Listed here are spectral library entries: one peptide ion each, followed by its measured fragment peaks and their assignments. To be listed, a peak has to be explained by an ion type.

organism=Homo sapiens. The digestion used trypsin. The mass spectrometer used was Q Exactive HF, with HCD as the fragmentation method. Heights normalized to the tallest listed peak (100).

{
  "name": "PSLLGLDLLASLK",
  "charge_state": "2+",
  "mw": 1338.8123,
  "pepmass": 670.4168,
  "mz_values": [129.10,130.09,147.11,157.10,157.13,167.08,173.13,185.09,185.13,199.18,201.12,227.18,260.20,280.17,298.18,298.21,347.23,383.27,399.22,411.26,418.27,531.35,644.44,759.46,872.55,929.57,1042.65,1155.74,1242.77],
  "intensity_values": [25,8,20,19,8,27,6,49,12,15,11,9,6,45,62,12,13,11,7,9,17,7,12,17,12,100,50,24,26],
  "ann": ["y1-H2O","y1-NH3","y1","a2","LA-CO internal","b2-H2O","SL-CO internal","b2","LA internal","LL-CO internal","SL internal","LL internal","y2","b3-H2O","b3","LLA internal","y3","a4","LGLD internal","b4","y4","y5","y6","y7","y8","y9","y10","y11","y12"]
}
Confidence: 99%

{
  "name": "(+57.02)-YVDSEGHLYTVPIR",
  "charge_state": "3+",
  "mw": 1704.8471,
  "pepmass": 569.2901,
  "mz_values": [136.08,175.12,193.10,195.09,201.12,292.17,368.23,385.26,423.18,499.80,528.31,585.37,636.34,684.85,685.35,693.86,743.39,743.89,748.44,853.43,861.52,1055.60],
  "intensity_values": [21,27,100,5,4,45,8,20,4,6,4,21,11,6,7,37,11,11,46,5,35,8],
  "ann": ["immonium Y","y1","a1","GH internal","TV internal","a2","y3-NH3","y3","b7 2+","y8 2+","y9 2+","y5","y11 2+","y12-H2O 2+","y12-H2O 2+ 13C","y12 2+","y13 2+","y13 2+ 13C","y6","precursor 2+","y7","y9"]
}
Confidence: 85%